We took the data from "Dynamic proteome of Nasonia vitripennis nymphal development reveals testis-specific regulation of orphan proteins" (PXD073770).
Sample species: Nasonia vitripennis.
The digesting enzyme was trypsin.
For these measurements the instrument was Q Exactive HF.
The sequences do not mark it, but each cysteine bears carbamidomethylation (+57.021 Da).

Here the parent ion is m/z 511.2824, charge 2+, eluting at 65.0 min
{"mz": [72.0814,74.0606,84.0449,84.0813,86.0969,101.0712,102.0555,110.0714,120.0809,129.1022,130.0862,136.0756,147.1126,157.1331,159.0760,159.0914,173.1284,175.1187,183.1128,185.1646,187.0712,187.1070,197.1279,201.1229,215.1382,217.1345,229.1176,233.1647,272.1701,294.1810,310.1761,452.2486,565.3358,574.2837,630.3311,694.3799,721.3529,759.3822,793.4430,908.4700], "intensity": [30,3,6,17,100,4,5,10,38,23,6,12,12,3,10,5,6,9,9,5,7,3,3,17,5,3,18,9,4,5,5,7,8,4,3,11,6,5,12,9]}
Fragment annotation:
m/z 147.1126: y1 +K
m/z 294.1810: y2 +F
m/z 452.2486: y4 +GT
m/z 565.3358: y5 +L
m/z 694.3799: y6 +E
m/z 793.4430: y7 +V
m/z 908.4700: y8 +D
m/z 229.1176: b2 +LD
m/z 129.1022: y1-H2O
m/z 130.0862: y1-NH3
m/z 310.1761: b3-H2O
m/z 201.1229: a2
m/z 159.0760: internal GT
m/z 72.0814: V immonium
m/z 74.0606: T immonium
m/z 84.0449: E-H2O immonium
m/z 84.0813: K-NH3 immonium
m/z 86.0969: L/I immonium
m/z 102.0555: E immonium
m/z 120.0809: F immonium
Sequence: LDVELGTFK
P(correct): 99%
Modifications: none | Formula: C47H76N10O15 | Monoisotopic mass: 1020.5492 Da | Mass error: +1.1 ppm | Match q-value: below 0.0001 | From protein: Apolipophorins (100120378, A0A7M7G5E8) | Protein positions: 3182-3190 | Taxon: Nasonia vitripennis | Measured neutral mass: 1020.550 Da